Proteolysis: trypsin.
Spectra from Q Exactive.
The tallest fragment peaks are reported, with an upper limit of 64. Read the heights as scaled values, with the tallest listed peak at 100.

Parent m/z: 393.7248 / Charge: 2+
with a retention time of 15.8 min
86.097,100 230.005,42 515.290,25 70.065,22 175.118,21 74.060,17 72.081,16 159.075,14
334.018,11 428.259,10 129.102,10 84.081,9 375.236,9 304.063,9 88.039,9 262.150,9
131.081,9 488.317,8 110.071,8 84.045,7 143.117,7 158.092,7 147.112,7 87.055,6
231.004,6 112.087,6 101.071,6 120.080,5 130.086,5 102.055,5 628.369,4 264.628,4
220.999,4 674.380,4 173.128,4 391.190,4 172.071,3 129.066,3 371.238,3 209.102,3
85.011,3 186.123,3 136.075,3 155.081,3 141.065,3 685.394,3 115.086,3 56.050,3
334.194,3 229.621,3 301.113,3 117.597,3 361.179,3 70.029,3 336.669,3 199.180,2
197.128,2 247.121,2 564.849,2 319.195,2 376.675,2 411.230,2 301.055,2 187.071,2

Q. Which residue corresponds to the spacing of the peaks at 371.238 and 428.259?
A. The gap is 57.021, which matches glycine (G), residue mass 57.021.

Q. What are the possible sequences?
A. {"TGLSGPVR": 0.99}

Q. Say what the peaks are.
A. 86.097 [L/I immonium] | 515.290 [y5] | 70.065 [P immonium] | 175.118 [y1] | 74.060 [a1] | 72.081 [V immonium] | 159.075 [b2] | 428.259 [y4] | 131.081 [a2] | 158.092 [y1-NH3] | 112.087 [R-NH3 immonium] | 628.369 [y6] | 371.238 [y3] | 155.081 [internal GP] | 141.065 [b2-H2O] | 685.394 [y7] | 334.194 [y7-H2O++] | 197.128 [internal PV] | 411.230 [y4-NH3]

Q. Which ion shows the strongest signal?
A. The peak at m/z 86.097 comes from L/I immonium, that is, the immonium ion of leucine or isoleucine.

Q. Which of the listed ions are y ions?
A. y1, y3, y4, y5, y6 and y7.

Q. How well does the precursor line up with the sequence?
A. m/z (calc) = 393.7271; error = -5.7 ppm.

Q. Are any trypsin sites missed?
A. None.